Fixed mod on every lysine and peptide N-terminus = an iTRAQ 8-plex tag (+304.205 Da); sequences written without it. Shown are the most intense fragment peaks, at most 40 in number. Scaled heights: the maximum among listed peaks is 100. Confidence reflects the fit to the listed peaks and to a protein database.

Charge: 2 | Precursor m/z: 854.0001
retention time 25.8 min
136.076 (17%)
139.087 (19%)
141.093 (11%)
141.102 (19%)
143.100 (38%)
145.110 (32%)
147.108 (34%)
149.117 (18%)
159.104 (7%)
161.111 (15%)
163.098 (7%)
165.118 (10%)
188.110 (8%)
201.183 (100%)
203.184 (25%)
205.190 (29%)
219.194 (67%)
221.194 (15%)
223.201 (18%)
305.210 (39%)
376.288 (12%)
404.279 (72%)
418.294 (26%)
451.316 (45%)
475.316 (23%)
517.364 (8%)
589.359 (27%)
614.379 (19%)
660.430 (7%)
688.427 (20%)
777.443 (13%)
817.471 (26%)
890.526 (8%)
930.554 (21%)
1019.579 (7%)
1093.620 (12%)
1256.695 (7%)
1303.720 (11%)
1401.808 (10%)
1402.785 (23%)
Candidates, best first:
1) VANVELYYK [0.99]
Elemental formula: C66[13C]14H127N17[15N]2O21; Monoisotopic mass: 1705.9864 Da; Matched intensity: 40%; Backbone bonds with an ion: 8 of 8; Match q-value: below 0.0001; Neutral mass: 1705.986 Da; Order not shown by the fragments: none
Fragment matches:
y1	451.316
y2	614.379
y3	777.443
y4	890.526
y8	1303.720
b1	404.279
b2	475.316
b3	589.359
b4	688.427
b5	817.471
b6	930.554
b7	1093.620
a1	376.288
a4	660.430
Y immonium	136.076
cleaved tag	305.210

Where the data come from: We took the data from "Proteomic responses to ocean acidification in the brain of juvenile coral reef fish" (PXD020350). Source organism: Acanthochromis polyacanthus. Recorded for this sample: material: whole brain; time: juvenile, 5 weeks old; extract: protein, tryptic peptides, SCX fractionated; mixed channels: control and elevated CO2 (short-term, long-term, inter-generational) for sensitive and tolerant parental phenotypes. Digestion enzyme: trypsin. Acquisition was done on Q Exactive HF.